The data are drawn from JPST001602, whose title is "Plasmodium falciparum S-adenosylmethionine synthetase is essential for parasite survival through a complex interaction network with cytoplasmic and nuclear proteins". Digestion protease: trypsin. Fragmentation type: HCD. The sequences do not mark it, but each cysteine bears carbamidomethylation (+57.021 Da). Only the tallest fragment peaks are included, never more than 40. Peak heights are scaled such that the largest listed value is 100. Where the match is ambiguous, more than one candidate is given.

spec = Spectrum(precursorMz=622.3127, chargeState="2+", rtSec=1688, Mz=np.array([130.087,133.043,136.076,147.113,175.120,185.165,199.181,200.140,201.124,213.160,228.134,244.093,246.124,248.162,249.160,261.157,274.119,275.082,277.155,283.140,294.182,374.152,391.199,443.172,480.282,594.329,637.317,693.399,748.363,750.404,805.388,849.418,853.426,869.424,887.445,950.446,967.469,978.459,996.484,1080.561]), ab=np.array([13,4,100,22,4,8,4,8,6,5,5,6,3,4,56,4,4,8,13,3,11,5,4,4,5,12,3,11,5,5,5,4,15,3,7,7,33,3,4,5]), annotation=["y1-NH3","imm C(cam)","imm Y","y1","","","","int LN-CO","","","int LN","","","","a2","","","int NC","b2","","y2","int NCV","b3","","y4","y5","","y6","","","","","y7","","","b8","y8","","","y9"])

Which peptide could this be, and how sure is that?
{"YLNCVNSVFK": "secure"}

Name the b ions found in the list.
b2, b3 and b8.

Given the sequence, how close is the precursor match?
The calculated value is m/z 622.3106, and the resulting error is +3.3 ppm.

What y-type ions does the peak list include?
y1, y2, y4, y5, y6, y7, y8 and y9.

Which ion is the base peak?
m/z 136.076 is due to imm Y, that is, the immonium ion of tyrosine.